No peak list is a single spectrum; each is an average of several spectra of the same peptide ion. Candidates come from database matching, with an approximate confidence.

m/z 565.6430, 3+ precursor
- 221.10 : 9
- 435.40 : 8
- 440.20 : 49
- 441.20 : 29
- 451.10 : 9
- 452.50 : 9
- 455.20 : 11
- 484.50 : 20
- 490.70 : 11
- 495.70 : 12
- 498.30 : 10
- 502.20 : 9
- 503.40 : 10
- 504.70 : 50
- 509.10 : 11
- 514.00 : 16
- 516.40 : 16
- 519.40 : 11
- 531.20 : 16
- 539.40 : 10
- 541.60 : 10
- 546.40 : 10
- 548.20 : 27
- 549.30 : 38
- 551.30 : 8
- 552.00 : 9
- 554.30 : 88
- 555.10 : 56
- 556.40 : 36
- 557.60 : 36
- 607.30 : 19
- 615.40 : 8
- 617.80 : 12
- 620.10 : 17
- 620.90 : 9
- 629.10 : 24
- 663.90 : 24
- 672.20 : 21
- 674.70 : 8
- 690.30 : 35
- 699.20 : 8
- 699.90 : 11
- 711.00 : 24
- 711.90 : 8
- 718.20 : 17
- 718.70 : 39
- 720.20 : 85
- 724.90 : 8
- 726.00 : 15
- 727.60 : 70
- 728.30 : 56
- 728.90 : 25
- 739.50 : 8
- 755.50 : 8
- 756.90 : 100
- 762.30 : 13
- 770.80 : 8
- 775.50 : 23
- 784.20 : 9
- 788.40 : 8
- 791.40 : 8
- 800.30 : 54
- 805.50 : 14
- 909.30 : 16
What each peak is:
| m/z | ion |
|---|---|
| 514.00 | y9^2+ |
| 672.20 | y12^2+ |
| 728.30 | y13^2+ |
| 440.20 | b4 |
| 554.30 | b5 |
| 800.30 | b7 |
| 549.30 | b10^2+ |
Sequence: Q(pyro)QLSNDMALILLQPK
Probability correct: 45%
Other candidates: none

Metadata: The sample was sourced from Escherichia coli. Precursor fragmentation: CID. Fragment m/z values are accurate only to about 0.5.